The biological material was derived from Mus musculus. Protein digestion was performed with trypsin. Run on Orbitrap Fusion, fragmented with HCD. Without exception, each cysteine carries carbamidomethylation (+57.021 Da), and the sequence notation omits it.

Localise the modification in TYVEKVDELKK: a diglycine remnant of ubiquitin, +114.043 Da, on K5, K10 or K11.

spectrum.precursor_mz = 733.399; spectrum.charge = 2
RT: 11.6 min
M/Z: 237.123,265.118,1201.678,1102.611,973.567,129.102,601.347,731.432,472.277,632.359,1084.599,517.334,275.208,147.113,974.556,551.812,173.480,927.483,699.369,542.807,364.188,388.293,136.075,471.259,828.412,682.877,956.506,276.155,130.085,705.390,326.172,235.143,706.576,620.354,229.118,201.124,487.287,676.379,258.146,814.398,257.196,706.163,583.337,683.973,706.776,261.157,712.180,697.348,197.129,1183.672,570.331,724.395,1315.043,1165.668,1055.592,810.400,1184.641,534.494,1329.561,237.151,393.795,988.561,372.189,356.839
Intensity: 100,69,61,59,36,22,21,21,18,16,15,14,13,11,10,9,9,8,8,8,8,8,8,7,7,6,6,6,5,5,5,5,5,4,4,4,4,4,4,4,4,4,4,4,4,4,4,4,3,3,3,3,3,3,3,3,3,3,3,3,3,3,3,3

The site that agrees with y4 at 517.334, y5 at 632.359 and y6 at 731.432 is K5 and not K10. The ion evidence from y4 at 517.334, y5 at 632.359 and y6 at 731.432 matches a modified K5 and not a modification on K11. K5 is the site: TYVEK(gg)VDELKK.

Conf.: almost certain
Peak assignments:
129.102  y1-H2O
130.085  y1-NH3
136.075  immonium Y
147.113  y1
201.124  internal VE-CO
229.118  internal VE
237.123  a2
257.196  y2-H2O
265.118  b2
275.208  y2
364.188  b3
372.189  internal EK(gg)
388.293  y3
471.259  internal VEK(gg)
487.287  y7++
517.334  y4
542.807  y8-H2O++
551.812  y8++
601.347  y9++
632.359  y5
682.877  y10++
724.395  p-H2O++
731.432  y6
973.567  y7
1084.599  y8-H2O
1102.611  y8
1183.672  y9-H2O
1184.641  y9-NH3
1201.678  y9